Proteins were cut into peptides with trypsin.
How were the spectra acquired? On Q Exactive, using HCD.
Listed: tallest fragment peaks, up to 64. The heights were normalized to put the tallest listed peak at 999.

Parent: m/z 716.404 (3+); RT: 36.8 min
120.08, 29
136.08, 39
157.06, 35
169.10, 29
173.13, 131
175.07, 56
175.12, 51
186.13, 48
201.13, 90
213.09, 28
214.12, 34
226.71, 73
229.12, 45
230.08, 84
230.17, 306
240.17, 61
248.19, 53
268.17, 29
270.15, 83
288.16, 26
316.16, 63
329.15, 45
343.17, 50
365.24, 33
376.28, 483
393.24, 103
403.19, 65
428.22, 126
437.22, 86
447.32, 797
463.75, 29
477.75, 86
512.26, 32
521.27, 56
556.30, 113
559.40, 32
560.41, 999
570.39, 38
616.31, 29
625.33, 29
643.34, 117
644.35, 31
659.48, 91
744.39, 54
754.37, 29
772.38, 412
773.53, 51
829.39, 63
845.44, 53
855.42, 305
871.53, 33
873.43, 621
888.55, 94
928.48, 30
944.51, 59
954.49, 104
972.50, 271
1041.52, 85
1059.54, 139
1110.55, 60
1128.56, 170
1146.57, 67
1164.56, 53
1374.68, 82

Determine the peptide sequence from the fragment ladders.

A precursor at m/z 716.404 with charge 3+ means a neutral mass of 2146.190 Da.

y ions: C-terminus first, starting mass water plus a proton (19.018):
y1 376.28: +357.26 = K(+229.16)
y2 447.32: +71.04 = A
y3 560.41: +113.09 = L/I
y4 659.48: +99.07 = V
y6 888.55: +229.07 = a gap (could be D + N, in either order)
Last y ion to whole peptide (MH+): 1258.65 = a stretch of undetermined residues

b series read N-terminus first; origin at a proton (1.007):
b1 393.24: +392.23 = Y with the terminal +229.16
b2 556.30: +163.06 = Y
b3 643.34: +87.04 = S
b4 772.38: +129.04 = E
b5 873.43: +101.05 = T
b6 972.50: +99.07 = V
b7 1059.54: +87.04 = S
b8 1146.57: +87.03 = S
b10 1374.68: +228.11 = a gap (could be D + L/I, or E + V, or M + P, in either order)

The complement of y 888.55 lies 113.08 from b 1146.57: L/I
The complement of y 888.55 lies 115.03 from b 1374.68: a mass that would fit D
The complement of y 659.48 lies 114.04 from b 1374.68: N

Combined: [TMT6plex]-YYSETVSSL<gap 115.03>NVLAK[TMT6plex]. These steps give only the mass of each gap. Each L may be isoleucine.

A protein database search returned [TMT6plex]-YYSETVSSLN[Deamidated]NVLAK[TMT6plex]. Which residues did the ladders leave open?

115.03 = N[Deamidated] (calculated 115.027)
Whole peptide: calculated 2146.156 Da, measured 2146.190.

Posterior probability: 0.95
Annotation: 376.28 = y1, 447.32 = y2, 560.41 = y3, 659.48 = y4, 888.55 = y6, 393.24 = b1, 556.30 = b2, 643.34 = b3, 772.38 = b4, 873.43 = b5, 972.50 = b6, 1059.54 = b7, 1146.57 = b8, 1374.68 = b10, 871.53 = y6-NH3, 625.33 = b3-H2O, 754.37 = b4-H2O, 855.42 = b5-H2O, 954.49 = b6-H2O, 1041.52 = b7-H2O, 1128.56 = b8-H2O, 365.24 = a1, 744.39 = a4, 845.44 = a5, 944.51 = a6, 157.06 = internal SS-H2O, 173.13 = internal TV-CO, 175.07 = internal SS, 186.13 = internal NV-CO, 201.13 = internal TV, 214.12 = internal NV, 229.12 = internal LN[Deamidated], 230.08 = internal N[Deamidated]N, 270.15 = internal TVS-H2O, 288.16 = internal TVS, 316.16 = internal SLN[Deamidated], 329.15 = internal N[Deamidated]NV, 343.17 = internal LN[Deamidated]N, 403.19 = internal SSLN[Deamidated], 136.08 = immonium Y, 230.17 = cleaved tag, 644.35 = b3 M+1